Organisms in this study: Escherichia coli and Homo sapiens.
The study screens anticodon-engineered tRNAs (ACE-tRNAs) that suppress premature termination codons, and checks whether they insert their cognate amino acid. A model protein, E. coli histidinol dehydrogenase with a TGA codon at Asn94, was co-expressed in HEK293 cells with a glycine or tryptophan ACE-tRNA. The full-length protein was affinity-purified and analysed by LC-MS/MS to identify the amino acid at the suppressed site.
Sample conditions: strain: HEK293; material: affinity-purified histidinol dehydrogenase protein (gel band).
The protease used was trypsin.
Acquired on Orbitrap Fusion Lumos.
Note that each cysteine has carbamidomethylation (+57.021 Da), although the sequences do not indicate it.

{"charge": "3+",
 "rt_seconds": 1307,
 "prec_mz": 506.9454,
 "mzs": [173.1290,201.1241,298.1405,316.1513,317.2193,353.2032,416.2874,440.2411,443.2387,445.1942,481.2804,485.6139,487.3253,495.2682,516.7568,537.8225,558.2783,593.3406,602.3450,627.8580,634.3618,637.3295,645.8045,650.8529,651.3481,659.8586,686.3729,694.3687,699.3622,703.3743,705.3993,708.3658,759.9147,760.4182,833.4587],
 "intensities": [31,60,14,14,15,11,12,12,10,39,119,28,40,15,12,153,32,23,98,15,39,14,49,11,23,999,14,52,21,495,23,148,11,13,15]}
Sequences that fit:
1. LSDELKQAM[+15.9949]AVAVK | 99%
PTMs: oxidation on M9
Calculated monoisotopic mass: 1517.8123 Da
Error: +1.3 ppm
Matched intensity: 91%
Cleavages seen: 12 of 13
Order not shown by the fragments: V13-K14
Identified fragments: 659.86 y12²⁺, 703.37 y13²⁺, 537.82 y10²⁺, 481.28 y9²⁺, 602.35 y11²⁺, 201.12 b2, 694.37 y13-H2O²⁺, 487.33 y5, 445.19 b4, 634.36 y6, 558.28 b5, 173.13 a2, 485.61 p-CH4SO³⁺, 651.35 y12-NH3²⁺, 705.40 y7, 593.34 y11-H2O²⁺, 317.22 y3, 627.86 y12-CH4SO²⁺, 833.46 y8, 316.15 b3, 637.33 b12²⁺, 298.14 b3-H2O, 686.37 b6, 760.42 p²⁺ isotope, 516.76 b9²⁺, 440.24 y12³⁺, 416.29 y4, 759.91 p²⁺, 650.85 y12-H2O²⁺, 353.20 y7²⁺, 443.24 b8²⁺